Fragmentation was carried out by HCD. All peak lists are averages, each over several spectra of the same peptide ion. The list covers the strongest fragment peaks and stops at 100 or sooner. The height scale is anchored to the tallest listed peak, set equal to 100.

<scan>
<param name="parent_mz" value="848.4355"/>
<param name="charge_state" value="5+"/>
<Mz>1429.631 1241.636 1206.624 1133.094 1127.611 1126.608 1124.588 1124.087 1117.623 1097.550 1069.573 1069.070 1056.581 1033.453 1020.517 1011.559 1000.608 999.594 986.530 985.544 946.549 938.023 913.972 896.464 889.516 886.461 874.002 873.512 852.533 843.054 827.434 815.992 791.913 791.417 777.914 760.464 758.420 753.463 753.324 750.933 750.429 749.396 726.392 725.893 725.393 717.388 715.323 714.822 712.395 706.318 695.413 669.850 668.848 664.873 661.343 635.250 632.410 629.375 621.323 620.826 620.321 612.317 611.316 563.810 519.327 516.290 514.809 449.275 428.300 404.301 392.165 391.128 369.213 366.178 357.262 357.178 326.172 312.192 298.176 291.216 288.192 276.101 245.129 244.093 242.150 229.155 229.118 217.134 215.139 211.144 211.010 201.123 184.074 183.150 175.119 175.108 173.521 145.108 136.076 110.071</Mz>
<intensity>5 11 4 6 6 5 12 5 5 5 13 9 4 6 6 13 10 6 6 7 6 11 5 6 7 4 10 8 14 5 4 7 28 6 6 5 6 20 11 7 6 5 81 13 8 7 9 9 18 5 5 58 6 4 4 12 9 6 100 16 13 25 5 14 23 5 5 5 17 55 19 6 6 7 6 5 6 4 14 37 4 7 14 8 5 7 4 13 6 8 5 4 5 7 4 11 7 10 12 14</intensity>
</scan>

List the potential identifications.
(itraq4)-HTK(itraq4)IENDDPLMPFM(ox)QDFEDIQK(itraq4)DIEQLDIK(itraq4)
Confidence in the match: very strong, 98%

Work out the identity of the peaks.
- immonium H, 110.071
- cleaved tag, 145.108
- internal PL-CO, 183.150
- internal DI-CO, 201.123
- internal PL, 211.144
- internal LM-CO, 217.134
- internal DI, 229.118
- internal IQ, 242.150
- internal EN, 244.093
- internal LM, 245.129
- internal M(ox)Q, 276.101
- y1, 291.216
- internal DPL, 326.172
- internal IEN, 357.178
- internal M(ox)QD, 391.128
- internal PFM(ox), 392.165
- y2, 404.301
- b5++, 449.275
- internal QK(itraq4)D, 516.290
- y3, 519.327
- b7++, 563.810
- b8-H2O++, 612.317
- b8++, 621.323
- internal K(itraq4)IEN, 629.375
- y4, 632.410
- internal PFM(ox)QD, 635.250
- b9-NH3++, 661.343
- b9++, 669.850
- y9++, 695.413
- b10-H2O++, 717.388
- b10++, 726.392
- y10-H2O++, 750.429
- y10-NH3++, 750.933
- y5, 760.464
- b11++, 791.913
- y11++, 815.992
- y6, 889.516
- b13++, 913.972
- y13++, 938.023
- y15++, 1069.070
- y15++ 13C, 1069.573
- y8, 1117.623
- y16-H2O++, 1124.087
- y16-NH3++, 1124.588
- b7, 1126.608
- b7 13C, 1127.611
- y16++, 1133.094
- y17++, 1206.624
- b8, 1241.636

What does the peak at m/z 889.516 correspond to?
m/z 889.516 is assigned as y6, that is, the last 6 residues (EQLDIK), charge 1+.

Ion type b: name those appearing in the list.
b5, b7, b8, b9, b10, b11 and b13.